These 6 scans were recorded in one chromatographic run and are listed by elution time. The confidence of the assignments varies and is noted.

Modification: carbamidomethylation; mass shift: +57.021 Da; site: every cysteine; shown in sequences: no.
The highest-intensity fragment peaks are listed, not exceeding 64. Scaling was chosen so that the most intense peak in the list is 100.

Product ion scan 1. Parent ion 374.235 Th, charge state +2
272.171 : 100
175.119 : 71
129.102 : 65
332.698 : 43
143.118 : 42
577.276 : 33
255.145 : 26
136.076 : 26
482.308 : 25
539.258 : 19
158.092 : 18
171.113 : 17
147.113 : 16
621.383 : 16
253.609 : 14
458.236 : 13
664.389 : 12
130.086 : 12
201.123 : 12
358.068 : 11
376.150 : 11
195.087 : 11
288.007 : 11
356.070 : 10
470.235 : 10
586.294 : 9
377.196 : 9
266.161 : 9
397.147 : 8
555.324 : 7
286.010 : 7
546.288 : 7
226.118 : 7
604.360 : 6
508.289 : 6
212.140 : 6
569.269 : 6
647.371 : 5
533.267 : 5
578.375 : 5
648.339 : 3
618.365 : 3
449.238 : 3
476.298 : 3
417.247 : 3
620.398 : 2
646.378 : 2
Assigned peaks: none made
Proposed peptides: unidentified

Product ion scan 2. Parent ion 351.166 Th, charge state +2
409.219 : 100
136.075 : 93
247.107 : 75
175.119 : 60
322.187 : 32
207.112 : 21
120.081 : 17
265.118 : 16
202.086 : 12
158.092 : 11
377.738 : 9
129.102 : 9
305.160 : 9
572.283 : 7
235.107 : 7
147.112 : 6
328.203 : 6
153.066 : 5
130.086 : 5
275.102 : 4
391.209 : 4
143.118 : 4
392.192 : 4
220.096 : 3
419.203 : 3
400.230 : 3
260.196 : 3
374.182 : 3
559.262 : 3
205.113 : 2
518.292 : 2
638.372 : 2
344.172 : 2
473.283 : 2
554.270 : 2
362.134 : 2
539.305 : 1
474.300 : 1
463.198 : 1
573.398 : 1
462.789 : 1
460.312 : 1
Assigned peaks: none made
Proposed peptides: not identified

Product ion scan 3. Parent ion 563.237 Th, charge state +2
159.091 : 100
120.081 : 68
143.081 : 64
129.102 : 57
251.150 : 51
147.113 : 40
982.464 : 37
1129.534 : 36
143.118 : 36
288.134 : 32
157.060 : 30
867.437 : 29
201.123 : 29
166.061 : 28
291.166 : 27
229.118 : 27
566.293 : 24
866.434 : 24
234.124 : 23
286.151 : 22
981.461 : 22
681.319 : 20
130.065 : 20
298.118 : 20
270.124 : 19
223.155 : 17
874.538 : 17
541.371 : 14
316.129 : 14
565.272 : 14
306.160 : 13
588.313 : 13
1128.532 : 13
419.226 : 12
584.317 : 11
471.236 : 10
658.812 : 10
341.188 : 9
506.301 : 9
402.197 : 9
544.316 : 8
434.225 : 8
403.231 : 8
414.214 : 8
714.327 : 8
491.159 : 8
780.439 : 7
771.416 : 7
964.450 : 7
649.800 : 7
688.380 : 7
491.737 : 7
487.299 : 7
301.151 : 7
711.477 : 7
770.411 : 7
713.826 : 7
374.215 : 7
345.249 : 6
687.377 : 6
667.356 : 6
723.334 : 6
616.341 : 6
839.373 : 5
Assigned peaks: none made
Proposed peptides: unidentified
Seems to contain ions of: AAVEWFDGKDFQGSK (3+), giving 143.08 [b2] | 147.11 [y1] | 291.17 [y3] | 419.23 [y4] | 566.29 [y5] | 681.32 [y6] | 866.43 [y8] | 981.46 [y9] | 1128.53 [y10]

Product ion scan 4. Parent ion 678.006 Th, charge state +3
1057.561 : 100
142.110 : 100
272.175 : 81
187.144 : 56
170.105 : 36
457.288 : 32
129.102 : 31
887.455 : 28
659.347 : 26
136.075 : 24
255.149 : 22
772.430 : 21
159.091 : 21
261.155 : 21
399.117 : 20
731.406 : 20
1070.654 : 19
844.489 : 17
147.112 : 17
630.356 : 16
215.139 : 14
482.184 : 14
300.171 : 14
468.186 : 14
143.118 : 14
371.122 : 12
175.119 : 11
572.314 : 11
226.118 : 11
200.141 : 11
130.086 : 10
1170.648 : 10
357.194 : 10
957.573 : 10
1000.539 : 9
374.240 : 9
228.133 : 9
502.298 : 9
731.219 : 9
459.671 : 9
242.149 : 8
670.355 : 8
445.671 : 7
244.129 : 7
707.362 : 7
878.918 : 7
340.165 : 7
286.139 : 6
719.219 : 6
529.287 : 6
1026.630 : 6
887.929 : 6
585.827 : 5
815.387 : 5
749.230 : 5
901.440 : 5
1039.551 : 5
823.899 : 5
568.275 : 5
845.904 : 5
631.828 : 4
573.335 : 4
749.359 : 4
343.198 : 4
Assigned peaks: none made
Proposed peptides: not identified

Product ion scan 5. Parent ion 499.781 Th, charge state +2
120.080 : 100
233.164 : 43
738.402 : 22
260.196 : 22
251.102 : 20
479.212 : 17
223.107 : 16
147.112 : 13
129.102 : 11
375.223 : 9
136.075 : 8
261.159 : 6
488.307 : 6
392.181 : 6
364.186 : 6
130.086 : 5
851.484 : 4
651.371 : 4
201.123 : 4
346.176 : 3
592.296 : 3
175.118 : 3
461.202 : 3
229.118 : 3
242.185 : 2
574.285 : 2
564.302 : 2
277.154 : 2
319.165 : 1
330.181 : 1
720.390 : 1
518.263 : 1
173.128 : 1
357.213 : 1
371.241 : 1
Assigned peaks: none made
Proposed peptides: none found

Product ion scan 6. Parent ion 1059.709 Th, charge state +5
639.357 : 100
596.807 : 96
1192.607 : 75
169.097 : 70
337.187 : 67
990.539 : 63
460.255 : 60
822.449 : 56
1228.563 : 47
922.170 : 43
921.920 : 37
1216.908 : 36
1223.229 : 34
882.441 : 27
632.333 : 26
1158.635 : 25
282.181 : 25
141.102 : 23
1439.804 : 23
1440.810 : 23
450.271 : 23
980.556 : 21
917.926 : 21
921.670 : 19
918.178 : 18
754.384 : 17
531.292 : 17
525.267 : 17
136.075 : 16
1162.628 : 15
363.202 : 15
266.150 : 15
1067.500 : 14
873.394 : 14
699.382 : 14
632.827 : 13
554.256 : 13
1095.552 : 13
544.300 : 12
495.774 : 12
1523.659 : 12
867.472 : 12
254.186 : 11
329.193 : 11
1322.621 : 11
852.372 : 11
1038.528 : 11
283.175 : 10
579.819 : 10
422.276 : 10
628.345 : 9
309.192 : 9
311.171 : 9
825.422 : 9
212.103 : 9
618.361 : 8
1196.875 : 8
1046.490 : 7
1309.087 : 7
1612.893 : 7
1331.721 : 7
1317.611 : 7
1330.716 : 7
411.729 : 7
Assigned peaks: none made
Proposed peptides: none found

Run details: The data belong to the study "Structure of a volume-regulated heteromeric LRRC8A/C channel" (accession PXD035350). Species listed for the study: Homo sapiens and Mus musculus. Digestion of the proteins employed trypsin. The instrument used was Orbitrap Exploris 480.